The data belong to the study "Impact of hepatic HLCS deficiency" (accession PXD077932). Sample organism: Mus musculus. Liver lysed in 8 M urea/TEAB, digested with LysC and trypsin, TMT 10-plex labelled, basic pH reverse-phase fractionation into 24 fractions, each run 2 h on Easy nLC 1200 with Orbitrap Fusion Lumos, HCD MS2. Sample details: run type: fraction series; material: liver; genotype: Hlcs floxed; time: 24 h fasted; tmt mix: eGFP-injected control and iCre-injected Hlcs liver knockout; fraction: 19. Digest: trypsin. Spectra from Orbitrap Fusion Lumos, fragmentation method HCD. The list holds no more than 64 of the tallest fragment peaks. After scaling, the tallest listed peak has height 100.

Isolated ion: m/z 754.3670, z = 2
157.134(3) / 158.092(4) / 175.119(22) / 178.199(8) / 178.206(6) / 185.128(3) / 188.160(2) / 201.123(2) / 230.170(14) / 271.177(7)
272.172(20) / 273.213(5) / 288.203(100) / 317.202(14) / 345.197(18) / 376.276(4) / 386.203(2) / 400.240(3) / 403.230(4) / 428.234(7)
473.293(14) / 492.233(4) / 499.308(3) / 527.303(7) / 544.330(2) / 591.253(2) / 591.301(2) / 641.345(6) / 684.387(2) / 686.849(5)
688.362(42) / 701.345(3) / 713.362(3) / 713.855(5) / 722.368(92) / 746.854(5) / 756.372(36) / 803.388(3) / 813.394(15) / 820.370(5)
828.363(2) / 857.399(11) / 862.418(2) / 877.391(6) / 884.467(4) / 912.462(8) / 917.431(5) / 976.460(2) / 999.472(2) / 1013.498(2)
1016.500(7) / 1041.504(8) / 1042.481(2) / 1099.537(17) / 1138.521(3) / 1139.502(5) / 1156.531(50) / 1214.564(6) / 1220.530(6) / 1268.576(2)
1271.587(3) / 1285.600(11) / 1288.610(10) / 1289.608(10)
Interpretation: [+229.1629]-DM[+15.9949]VNDGVEDLR
Est. probability: 0.99
PTMs: a TMT 6/10/11-plex tag on the N-terminus and oxidation on M2
Formula: C58[13C]4H103N16[15N]O24S
Calculated mass: 1506.7187 Da
Matched intensity: 75%
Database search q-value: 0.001
Stretches of unproven order: none
Annotation:
175.12	y1+
288.20	y2+
403.23	y3+
688.36	y6+
803.39	y7+
917.43	y8+
1016.50	y9+
345.20	b1+
492.23	b2+
591.30	b3+
820.37	b5+
877.39	b6+
976.46	b7+
1220.53	b9+
158.09	y1-NH3+
271.18	y2-NH3+
386.20	y3-NH3+
999.47	y9-NH3+
1099.54	y10-CH4SO+
428.23	b2-CH4SO+
527.30	b3-CH4SO+
641.35	b4-CH4SO+
756.37	b5-CH4SO+
813.39	b6-CH4SO+
912.46	b7-CH4SO+
1041.50	b8-CH4SO+
1156.53	b9-CH4SO+
317.20	a1+
722.37	precursor-CH4SO++
230.17	whole tag